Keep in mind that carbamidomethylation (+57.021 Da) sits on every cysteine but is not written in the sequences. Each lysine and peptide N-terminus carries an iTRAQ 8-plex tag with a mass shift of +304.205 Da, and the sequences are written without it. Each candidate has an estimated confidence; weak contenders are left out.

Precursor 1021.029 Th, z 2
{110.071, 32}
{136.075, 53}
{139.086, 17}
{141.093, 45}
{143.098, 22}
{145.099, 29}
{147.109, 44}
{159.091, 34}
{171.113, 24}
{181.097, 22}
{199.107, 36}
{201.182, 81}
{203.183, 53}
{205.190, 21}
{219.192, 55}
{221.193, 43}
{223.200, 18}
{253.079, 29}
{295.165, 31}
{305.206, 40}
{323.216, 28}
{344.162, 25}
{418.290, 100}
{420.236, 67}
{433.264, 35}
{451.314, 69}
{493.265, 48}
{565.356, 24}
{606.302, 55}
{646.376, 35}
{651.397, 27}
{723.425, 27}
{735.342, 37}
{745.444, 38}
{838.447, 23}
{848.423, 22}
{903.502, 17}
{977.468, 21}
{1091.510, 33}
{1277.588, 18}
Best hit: DADEIENWIAEK, probability 90%
Mods: only the fixed ones; Elemental formula: C76[13C]14H141N21[15N]2O30; Calculated mass: 2040.0625 Da; Explained intensity: 26%; Backbone bonds with an ion: 9 of 11; Protein match: Spectrin alpha chain (C7M84_018870, A0A3R7LUE4); Protein positions: 1507-1518; Protein's organism: Penaeus vannamei; Neutral mass: 2040.043 Da; Order not fixed by the main ion series: A2-D3, A10-E11
Assignments:
{110.071, 32} = n/a
{136.075, 53} = n/a
{139.086, 17} = n/a
{141.093, 45} = n/a
{143.098, 22} = n/a
{145.099, 29} = n/a
{147.109, 44} = n/a
{159.091, 34} = W immonium
{171.113, 24} = n/a
{181.097, 22} = n/a
{199.107, 36} = n/a
{201.182, 81} = n/a
{203.183, 53} = n/a
{205.190, 21} = n/a
{219.192, 55} = n/a
{221.193, 43} = n/a
{223.200, 18} = n/a
{253.079, 29} = n/a
{295.165, 31} = n/a
{305.206, 40} = n/a
{323.216, 28} = n/a
{344.162, 25} = n/a
{418.290, 100} = n/a
{420.236, 67} = b1
{433.264, 35} = n/a
{451.314, 69} = y1
{493.265, 48} = n/a
{565.356, 24} = n/a
{606.302, 55} = b3
{646.376, 35} = n/a
{651.397, 27} = y3
{723.425, 27} = n/a
{735.342, 37} = b4
{745.444, 38} = n/a
{838.447, 23} = n/a
{848.423, 22} = b5
{903.502, 17} = n/a
{977.468, 21} = b6
{1091.510, 33} = b7
{1277.588, 18} = b8

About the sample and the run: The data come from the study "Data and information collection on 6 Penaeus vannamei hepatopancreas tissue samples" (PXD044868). Sampled organism(s): Penaeus vannamei. Sample details: material: hepatopancreas; treatment: white spot syndrome virus infection; time: 12 h post infection. The protease here was trypsin. The data come from Q Exactive HF.